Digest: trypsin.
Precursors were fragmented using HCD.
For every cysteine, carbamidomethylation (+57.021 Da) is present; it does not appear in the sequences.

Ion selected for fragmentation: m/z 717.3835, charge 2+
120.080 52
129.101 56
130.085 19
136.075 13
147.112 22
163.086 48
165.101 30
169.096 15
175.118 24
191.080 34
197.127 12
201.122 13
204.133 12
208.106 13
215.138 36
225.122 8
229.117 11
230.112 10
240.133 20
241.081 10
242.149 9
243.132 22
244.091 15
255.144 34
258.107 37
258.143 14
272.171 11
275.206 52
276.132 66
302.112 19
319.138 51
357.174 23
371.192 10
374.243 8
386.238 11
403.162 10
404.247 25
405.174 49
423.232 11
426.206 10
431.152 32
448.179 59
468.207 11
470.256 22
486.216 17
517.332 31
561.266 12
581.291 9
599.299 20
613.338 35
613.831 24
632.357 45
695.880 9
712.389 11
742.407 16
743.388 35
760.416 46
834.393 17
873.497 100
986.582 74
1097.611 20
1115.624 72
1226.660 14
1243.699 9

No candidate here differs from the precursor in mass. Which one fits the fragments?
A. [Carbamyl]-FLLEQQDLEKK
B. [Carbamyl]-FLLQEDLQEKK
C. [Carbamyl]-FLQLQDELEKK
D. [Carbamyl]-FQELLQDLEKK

Answer: D ([Carbamyl]-FQELLQDLEKK). Matched b and y ion counts: 8 for A, 6 for B, 6 for C and 13 for D.

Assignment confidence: very high, 99%
Marked peaks:
  120.08 Imm-F
  129.10 y1-H2O
  130.09 y1-NH3
  147.11 y1
  163.09 a1
  191.08 b1
  201.12 int. DL-CO
  215.14 int. EL-CO
  225.12 int. EL-H2O
  229.12 int. DL
  230.11 int. QE-CO
  240.13 int. EK-H2O
  242.15 int. LQ
  243.13 int. EL
  244.09 int. QD
  258.11 int. QE
  258.14 int. EK
  275.21 y2
  302.11 b2-NH3
  319.14 b2
  357.17 int. LQD
  371.19 int. QEL
  386.24 y3-H2O
  404.25 y3
  431.15 b3-NH3
  448.18 b3
  470.26 int. LLQD
  486.22 int. QDLE
  517.33 y4
  561.27 b4
  613.34 y10-H2O²⁺
  613.83 y10-NH3²⁺
  632.36 y5
  742.41 y6-H2O
  743.39 y6-NH3
  760.42 y6
  873.50 y7
  986.58 y8
  1097.61 y9-H2O
  1115.62 y9
  1226.66 y10-NH3